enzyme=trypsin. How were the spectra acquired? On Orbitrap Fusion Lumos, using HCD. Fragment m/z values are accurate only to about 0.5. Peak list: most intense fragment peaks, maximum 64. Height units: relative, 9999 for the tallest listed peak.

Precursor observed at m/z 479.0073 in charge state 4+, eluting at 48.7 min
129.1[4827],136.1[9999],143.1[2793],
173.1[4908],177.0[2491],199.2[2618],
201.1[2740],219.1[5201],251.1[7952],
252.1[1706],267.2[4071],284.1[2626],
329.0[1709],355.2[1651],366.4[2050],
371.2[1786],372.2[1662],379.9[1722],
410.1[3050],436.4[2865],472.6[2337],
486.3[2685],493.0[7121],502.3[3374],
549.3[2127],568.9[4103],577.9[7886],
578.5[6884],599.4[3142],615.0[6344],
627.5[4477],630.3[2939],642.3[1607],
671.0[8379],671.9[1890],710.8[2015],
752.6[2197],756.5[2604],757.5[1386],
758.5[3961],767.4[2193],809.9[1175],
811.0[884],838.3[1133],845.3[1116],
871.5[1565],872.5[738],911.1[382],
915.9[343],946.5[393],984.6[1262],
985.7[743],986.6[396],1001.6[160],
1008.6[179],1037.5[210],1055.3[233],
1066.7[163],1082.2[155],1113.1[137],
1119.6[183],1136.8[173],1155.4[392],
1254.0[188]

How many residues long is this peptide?
It contains 16 residues.

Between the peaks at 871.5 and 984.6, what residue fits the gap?
Difference 113.1, in line with leucine or isoleucine (L/I) (residue mass 113.1).

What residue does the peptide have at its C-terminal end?
K, that is, lysine.

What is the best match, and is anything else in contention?
YMDYSVGILIKKPEEK (very strong)

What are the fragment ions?
Y immonium (136.1); y_12(2+) (671.0); y_10(2+) (577.9); y_8(2+) (493.0); b_10(2+) (578.5); y_1-18 (129.1); y_11(2+) (627.5); a_2 (267.2); y_6 (758.5); y_4 (502.3); b_3 (410.1); y_5 (630.3); y_7(2+) (436.4); y_13(2+) (752.6); y_9(2+) (549.3); y_6(2+) or y_10-18(3+) (379.9); y_8(3+) (329.0); b_11(2+) or b_5-18 (642.3); y_7 (871.5); y_8 (984.6); y_14(2+) (809.9); y_8 iso1 (985.7); y_7 iso1 (872.5); b_10 (1155.4)

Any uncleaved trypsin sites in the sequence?
Yes, 1; the enzyme did not cut after K11.

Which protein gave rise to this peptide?
Glutamate receptor ionotropic, delta-1 (Grid1, Q61627), residues 536 to 551.

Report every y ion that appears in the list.
y4, y5, y6, y7, y8, y9, y10, y11, y12, y13 and y14.